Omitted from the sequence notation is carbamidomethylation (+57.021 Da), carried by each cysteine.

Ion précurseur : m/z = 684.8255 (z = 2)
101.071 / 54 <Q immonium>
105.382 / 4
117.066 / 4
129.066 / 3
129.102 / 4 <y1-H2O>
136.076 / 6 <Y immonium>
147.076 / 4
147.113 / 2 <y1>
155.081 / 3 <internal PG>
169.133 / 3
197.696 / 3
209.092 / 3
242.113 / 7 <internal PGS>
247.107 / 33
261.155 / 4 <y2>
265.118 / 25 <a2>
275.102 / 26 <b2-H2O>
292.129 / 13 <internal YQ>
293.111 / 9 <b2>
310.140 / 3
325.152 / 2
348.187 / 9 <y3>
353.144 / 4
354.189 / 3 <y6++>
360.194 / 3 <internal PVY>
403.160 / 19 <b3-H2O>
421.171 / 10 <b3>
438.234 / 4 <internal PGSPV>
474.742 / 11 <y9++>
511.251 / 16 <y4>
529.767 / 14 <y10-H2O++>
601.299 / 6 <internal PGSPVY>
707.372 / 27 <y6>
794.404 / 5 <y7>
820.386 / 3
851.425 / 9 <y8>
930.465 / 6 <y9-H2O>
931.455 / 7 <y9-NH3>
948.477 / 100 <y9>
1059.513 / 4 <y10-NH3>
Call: EYQPGSPVYSNK (confidence 99%)
PTMs: none; Calculated mass: 1367.6357 Da; Cleavages seen: 9 of 11; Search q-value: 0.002; Peptide ends: one end was not made by the enzyme

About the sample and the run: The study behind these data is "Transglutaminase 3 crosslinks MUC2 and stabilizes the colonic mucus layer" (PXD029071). Species of origin: Mus musculus. The study asks whether transglutaminase 3 (TGM3) cross-links the MUC2 mucin and stabilizes the colonic mucus layer. Colonic mucus from wild-type and Tgm3 knockout mice was separated by composite agarose-PAGE, and MUC2 bands were excised and analysed by LC-MS/MS to characterise the mucin. Experimental condition: strain: C57BL/6N; material: colonic mucus, MUC2 gel band; genotype: wild type. Proteins were proteolysed with trypsin. Mass spectrometer Q Exactive HF, fragmentation HCD.